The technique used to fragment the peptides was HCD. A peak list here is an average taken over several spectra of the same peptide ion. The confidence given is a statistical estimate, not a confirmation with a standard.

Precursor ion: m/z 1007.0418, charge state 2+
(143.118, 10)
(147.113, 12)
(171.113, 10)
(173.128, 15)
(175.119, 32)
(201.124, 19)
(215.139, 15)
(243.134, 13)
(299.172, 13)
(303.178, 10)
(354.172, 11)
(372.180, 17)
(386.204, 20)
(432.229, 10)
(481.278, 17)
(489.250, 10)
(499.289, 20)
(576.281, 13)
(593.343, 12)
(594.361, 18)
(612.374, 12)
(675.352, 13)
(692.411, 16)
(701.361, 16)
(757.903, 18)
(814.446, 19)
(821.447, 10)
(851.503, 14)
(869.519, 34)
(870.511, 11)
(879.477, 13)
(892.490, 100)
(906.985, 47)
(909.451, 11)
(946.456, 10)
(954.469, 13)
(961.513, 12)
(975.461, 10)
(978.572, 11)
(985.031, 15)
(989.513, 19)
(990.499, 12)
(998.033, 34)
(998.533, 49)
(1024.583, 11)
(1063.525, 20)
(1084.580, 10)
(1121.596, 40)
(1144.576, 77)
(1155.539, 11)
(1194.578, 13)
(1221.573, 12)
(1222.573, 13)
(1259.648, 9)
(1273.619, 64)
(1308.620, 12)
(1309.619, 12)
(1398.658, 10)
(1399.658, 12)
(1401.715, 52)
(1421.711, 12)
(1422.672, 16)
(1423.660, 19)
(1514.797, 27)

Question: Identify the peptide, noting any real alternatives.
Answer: TVGQLLKEHN[Deamidated]AEVTGFIR
Assignment confidence: 0.99

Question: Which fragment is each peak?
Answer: [(892.490, "y8"), (1144.576, "y10"), (1273.619, "y11"), (1401.715, "y12"), (998.533, "prec-17^2"), (906.985, "y16^2"), (1121.596, "b10"), (998.033, "prec-18^2"), (175.119, "y1"), (1514.797, "y13"), (499.289, "b5"), (386.204, "b4"), (201.124, "b2"), (814.446, "y14^2"), (757.903, "y13^2"), (594.361, "b6-18"), (481.278, "b5-18"), (692.411, "y6"), (701.361, "y12^2"), (173.128, "a2"), (851.503, "b8-18"), (299.172, "int GQL"), (990.499, "y9-17"), (593.343, "y5"), (612.374, "b6"), (821.447, "y7")]

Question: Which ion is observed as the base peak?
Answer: m/z 892.490 is y8: the last 8 residues (AEVTGFIR), charge 1+.

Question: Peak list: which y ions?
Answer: y1, y5, y6, y7, y8, y10, y11, y12, y13, y14 and y16.

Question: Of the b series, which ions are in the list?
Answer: b2, b4, b5, b6 and b10.